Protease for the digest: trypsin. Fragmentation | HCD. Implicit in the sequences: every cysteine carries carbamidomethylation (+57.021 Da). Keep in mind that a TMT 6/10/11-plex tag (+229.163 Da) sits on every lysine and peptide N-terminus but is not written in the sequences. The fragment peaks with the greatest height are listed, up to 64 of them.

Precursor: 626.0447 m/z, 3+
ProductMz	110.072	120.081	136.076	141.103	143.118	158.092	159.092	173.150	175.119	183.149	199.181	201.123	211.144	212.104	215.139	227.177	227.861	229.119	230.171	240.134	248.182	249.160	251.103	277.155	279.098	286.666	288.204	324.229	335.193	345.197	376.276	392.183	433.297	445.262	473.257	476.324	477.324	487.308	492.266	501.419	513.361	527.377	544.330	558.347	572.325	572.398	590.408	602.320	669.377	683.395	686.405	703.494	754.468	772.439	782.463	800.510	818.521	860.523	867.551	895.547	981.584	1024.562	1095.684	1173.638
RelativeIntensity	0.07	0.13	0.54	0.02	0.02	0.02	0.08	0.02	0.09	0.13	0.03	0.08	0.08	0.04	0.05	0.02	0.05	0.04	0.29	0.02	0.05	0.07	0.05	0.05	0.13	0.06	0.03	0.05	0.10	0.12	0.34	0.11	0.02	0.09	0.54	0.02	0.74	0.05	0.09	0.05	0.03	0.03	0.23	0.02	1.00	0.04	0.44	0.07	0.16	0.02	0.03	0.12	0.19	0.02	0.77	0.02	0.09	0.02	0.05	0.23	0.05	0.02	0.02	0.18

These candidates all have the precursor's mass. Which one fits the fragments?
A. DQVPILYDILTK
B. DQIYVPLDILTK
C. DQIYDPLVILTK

Best fit: A
Matched b and y ions stand at 13 for A, 8 for B and 7 for C.

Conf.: 99%
Peak assignments:
136.076 immonium Y
183.149 int. PI-CO
199.181 int. IL-CO
201.123 int. DI-CO
211.144 int. PI
215.139 int. LT
227.177 int. IL
229.119 int. DI
230.171 intact tag
249.160 int. LY-CO
251.103 int. YD-CO
277.155 int. LY
279.098 int. YD
324.229 int. PIL
345.197 b1+
376.276 y1+
392.183 int. LYD
445.262 a2+
473.257 b2+
477.324 y2+
544.330 a3+
572.325 b3+
572.398 y3-H2O+
590.408 y3+
602.320 int. PILYD
669.377 b4+
703.494 y4+
754.468 a5+
782.463 b5+
800.510 y5-H2O+
818.521 y5+
867.551 a6+
895.547 b6+
981.584 y6+
1173.638 b8+